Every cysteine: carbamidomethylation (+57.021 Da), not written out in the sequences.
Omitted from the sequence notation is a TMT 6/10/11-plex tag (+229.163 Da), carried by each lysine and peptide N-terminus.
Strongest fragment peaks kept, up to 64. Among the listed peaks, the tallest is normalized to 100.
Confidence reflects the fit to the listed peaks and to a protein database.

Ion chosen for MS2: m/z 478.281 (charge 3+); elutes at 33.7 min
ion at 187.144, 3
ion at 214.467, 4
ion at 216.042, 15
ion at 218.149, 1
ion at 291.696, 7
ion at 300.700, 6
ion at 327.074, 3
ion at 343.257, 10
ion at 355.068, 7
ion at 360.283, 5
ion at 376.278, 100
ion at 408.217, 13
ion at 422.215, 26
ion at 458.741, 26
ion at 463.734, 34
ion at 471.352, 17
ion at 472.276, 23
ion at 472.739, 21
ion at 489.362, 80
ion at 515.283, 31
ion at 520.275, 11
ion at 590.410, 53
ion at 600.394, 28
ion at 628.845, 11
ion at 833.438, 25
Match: LRTY(ph)TLK [likely]
Assignments: Y(ph) immonium = 216.04, b3-H2O++ = 291.70, b3++ = 300.70, b1 = 343.26, y1 = 376.28, y4-H2O++ = 408.22, b4++ = 422.22, y5-H2O++ = 458.74, b5-H2O++ = 463.73, a2 = 471.35, p-H2O+++ = 472.28, b5++ = 472.74, y2 = 489.36, b6-H2O++ = 520.28, y3 = 590.41, b3 = 600.39, y4 = 833.44

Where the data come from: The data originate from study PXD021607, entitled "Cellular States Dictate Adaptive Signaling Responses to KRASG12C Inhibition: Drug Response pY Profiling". Sample origin: Homo sapiens. The study asks how KRAS G12C mutant lung cancer cell lines adapt their signaling after short-term treatment with the covalent KRAS G12C inhibitor ARS-1620. Phosphotyrosine peptides from untreated and treated cell lines were enriched, TMT-multiplexed and profiled to compare signaling between epithelial and mesenchymal subtypes. Conditions of this sample: material: KRAS G12C lung cancer cell lines; genotype: KRAS G12C; extract: phosphotyrosine peptide enrichment (anti-pY-1000 and IMAC). Digestion was done with trypsin. MS instrument: Q Exactive.